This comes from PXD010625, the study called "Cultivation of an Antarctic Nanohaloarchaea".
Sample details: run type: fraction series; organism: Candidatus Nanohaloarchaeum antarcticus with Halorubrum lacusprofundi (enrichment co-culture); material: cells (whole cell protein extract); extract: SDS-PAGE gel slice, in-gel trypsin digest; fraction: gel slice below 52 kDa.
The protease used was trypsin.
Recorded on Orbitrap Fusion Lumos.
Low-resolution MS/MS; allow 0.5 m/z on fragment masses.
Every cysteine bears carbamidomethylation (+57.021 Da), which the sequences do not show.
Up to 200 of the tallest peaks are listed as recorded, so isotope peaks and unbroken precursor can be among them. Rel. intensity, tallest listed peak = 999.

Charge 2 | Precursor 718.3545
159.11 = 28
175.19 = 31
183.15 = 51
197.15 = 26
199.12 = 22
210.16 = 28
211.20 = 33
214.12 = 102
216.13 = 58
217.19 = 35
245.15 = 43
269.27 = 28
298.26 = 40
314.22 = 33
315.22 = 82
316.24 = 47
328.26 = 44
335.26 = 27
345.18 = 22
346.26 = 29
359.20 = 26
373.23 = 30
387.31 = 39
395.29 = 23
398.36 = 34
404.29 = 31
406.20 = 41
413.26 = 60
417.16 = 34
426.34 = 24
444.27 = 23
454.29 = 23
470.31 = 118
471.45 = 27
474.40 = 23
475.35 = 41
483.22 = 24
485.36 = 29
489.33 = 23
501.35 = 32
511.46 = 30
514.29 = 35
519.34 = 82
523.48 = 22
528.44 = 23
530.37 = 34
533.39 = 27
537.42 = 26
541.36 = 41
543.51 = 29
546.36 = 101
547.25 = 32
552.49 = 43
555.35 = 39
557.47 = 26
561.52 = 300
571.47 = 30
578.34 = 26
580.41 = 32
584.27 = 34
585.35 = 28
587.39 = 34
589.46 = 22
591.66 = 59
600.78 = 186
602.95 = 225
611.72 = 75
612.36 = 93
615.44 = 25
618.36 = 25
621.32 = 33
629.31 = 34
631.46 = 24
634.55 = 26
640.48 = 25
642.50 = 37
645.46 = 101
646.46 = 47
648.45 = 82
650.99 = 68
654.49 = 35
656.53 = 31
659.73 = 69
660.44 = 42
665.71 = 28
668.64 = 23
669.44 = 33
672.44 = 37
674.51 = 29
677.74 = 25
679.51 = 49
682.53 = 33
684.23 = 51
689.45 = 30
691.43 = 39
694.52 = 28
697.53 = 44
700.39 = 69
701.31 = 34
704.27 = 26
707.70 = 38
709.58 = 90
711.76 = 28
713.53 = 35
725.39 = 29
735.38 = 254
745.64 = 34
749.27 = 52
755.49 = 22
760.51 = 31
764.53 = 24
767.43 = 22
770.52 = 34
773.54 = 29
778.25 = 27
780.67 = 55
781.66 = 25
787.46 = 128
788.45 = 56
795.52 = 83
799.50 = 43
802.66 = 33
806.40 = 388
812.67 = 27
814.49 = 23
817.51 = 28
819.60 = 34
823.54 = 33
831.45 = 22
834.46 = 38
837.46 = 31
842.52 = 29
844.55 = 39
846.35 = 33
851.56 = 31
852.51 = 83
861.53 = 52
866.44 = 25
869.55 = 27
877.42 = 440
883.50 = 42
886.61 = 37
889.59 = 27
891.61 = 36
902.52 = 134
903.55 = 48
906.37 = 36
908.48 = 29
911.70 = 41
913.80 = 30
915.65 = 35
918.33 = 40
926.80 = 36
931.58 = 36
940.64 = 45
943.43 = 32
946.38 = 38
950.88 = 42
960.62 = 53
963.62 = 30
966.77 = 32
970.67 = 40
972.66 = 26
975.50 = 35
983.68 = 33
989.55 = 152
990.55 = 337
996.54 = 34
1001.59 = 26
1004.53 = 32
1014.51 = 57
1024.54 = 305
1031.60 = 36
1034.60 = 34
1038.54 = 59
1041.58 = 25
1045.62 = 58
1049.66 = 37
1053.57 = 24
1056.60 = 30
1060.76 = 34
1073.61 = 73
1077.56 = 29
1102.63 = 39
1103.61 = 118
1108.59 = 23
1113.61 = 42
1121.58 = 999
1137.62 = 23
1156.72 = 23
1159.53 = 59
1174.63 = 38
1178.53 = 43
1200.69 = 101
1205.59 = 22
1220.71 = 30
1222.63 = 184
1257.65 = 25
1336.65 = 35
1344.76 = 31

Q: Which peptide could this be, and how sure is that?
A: VNTPFAASELACR
Confidence in the match: high

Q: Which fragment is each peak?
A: 1121.58 is y10, 877.42 is y8, 806.40 is y7, 1024.54 is y9, 561.52 is y10²⁺, 735.38 is y6, 602.95 is y11-H2O²⁺, 1222.63 is y11, 1103.61 is y10-H2O, 214.12 is b2, 612.36 is b6-H2O, 709.58 is parent-H2O²⁺, 315.22 is b3, 648.45 is y5, 519.34 is y4, 541.36 is b5-H2O, 406.20 is y3, 298.26 is b3-NH3, 1336.65 is y12, 175.19 is y1, 335.26 is y2, 197.15 is b2-NH3

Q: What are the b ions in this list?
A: b2 and b3.